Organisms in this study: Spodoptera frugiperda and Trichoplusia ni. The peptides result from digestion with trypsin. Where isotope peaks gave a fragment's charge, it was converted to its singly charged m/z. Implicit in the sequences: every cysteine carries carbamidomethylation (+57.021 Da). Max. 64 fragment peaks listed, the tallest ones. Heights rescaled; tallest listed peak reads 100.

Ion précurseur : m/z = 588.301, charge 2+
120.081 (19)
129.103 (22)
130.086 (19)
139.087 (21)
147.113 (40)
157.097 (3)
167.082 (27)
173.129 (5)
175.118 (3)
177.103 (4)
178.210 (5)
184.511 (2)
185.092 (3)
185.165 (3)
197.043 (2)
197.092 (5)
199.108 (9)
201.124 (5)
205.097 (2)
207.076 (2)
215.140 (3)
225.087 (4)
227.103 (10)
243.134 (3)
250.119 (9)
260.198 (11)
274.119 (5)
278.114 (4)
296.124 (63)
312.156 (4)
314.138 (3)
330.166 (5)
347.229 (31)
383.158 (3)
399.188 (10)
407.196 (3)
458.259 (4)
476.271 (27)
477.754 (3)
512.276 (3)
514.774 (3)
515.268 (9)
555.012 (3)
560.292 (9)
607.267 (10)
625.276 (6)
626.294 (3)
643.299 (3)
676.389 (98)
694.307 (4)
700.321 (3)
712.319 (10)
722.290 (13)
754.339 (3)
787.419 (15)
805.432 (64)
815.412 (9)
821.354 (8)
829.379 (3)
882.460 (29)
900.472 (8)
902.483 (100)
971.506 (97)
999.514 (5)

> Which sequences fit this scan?
GFS(-h2o)PESIESIK - fairly high

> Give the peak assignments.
{"147.113": "y1 +K", "260.198": "y2 +I", "347.229": "y3 +S", "476.271": "y4 +E", "676.389": "y6 +SI", "805.432": "y7 +E", "902.483": "y8 +P", "971.506": "y9 +S(-h2o)", "205.097": "b2 +GF", "274.119": "b3 +S(-h2o)", "829.379": "b8", "129.103": "y1-H2O", "130.086": "y1-NH3", "458.259": "y4-H2O", "787.419": "y7-H2O", "177.103": "a2", "139.087": "internal S(-h2o)P-CO", "167.082": "internal S(-h2o)P", "173.129": "internal SI-CO", "199.108": "internal PE-CO", "201.124": "internal SI", "215.140": "internal IE-CO", "227.103": "internal PE", "243.134": "internal IE", "278.114": "internal S(-h2o)PE-H2O", "296.124": "internal S(-h2o)PE", "312.156": "internal ESI-H2O", "330.166": "internal ESI", "383.158": "internal S(-h2o)PES", "643.299": "internal PESIES", "120.081": "imm F"}

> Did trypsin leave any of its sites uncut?
Missed cleavages: none.